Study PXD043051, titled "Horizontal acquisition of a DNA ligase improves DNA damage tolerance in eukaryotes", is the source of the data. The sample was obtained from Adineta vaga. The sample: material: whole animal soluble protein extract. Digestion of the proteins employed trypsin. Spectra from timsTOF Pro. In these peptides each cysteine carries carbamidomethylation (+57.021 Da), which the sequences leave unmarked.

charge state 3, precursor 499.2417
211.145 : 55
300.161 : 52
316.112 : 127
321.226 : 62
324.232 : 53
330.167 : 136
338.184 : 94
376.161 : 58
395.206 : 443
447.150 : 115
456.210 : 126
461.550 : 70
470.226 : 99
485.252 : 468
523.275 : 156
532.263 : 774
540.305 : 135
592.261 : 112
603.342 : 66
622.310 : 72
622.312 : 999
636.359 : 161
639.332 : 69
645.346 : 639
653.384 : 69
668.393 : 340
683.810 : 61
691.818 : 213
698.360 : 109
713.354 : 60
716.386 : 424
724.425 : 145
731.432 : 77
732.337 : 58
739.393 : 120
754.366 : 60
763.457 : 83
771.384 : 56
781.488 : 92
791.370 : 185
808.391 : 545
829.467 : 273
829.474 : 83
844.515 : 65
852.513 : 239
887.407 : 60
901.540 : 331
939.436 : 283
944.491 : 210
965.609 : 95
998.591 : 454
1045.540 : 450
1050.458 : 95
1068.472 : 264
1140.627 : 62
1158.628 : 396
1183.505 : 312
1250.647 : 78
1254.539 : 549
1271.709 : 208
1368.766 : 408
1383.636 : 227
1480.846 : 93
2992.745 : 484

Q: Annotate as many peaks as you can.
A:
  338.184 y2+
  485.252 y3+
  622.310 y4+
  808.391 y5+
  939.436 y6+
  470.226 y6++
  1068.472 y7+
  1183.505 y8+
  592.261 y8++
  1254.539 y9+
  691.818 y10++
  461.550 y10+++
  791.370 y5-NH3+
  1050.458 y7-H2O+
  316.112 internal-ADE

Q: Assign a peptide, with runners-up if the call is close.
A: IKADEMWHFYR [almost certain, 99%]
Likely co-fragmented peptide: KPLITDLALHYGR/3 at m/z 499.62, with y3+ 395.206, y4+ 532.263, y5+ 645.346, y6+ 716.386, b7+ 781.488, y7+ 829.467, b9+ 965.609, y9+ 1045.540, y10+ 1158.628, y11+ 1271.709, y12+ 1368.766